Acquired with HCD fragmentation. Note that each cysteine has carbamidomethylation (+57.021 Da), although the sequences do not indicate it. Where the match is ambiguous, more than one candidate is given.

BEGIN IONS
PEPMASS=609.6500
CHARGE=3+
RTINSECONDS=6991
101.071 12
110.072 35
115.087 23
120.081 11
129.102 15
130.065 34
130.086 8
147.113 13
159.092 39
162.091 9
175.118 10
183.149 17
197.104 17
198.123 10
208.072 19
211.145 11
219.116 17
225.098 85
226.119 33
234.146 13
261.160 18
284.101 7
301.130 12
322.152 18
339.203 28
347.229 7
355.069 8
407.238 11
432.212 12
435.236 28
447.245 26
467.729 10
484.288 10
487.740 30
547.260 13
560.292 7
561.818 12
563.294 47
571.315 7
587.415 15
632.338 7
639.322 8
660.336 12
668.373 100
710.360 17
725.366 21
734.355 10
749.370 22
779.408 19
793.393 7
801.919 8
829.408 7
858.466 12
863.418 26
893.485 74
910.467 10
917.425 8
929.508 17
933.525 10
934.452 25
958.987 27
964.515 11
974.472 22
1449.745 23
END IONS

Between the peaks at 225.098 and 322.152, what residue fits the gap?
The spacing comes out at 97.054. That corresponds to proline (P), residue mass 97.053.

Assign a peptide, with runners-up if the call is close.
SHPIQWNAPQPSHISK [99%]

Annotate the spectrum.
y1 = 147.113 | y2 = 234.146 | y3 = 347.229 | y4 = 484.288 | y5 = 571.315 | y6 = 668.373 | y8 = 893.485 | y8^2 = 447.245 | y9 = 964.515 | y14^2 = 801.919 | b2 = 225.098 | b3 = 322.152 | b4 = 435.236 | b5 = 563.294 | b6 = 749.370 | b7 = 863.418 | b7^2 = 432.212 | b8 = 934.452 | b8^2 = 467.729 | y1-H2O = 129.102 | y1-NH3 = 130.086 | y7-NH3 = 779.408 | b8-NH3 = 917.425 | a2 = 197.104 | a4 = 407.238 | PI-CO internal = 183.149 | PQ-CO internal = 198.123 | PI internal = 211.145 | PQ internal = 226.119 | WN internal = 301.130 | PIQ internal = 339.203 | PQPSH internal = 547.260 | PIQWN internal = 639.322 | PIQWNA internal = 710.360 | Imm-Q = 101.071 | Imm-H = 110.072 | Imm-W = 159.092

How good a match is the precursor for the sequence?
A theoretical m/z of 609.6481 puts the error at +3.2 ppm.

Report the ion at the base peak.
The signal at m/z 668.373 corresponds to y6, namely the last 6 residues (PSHISK), charge 1+.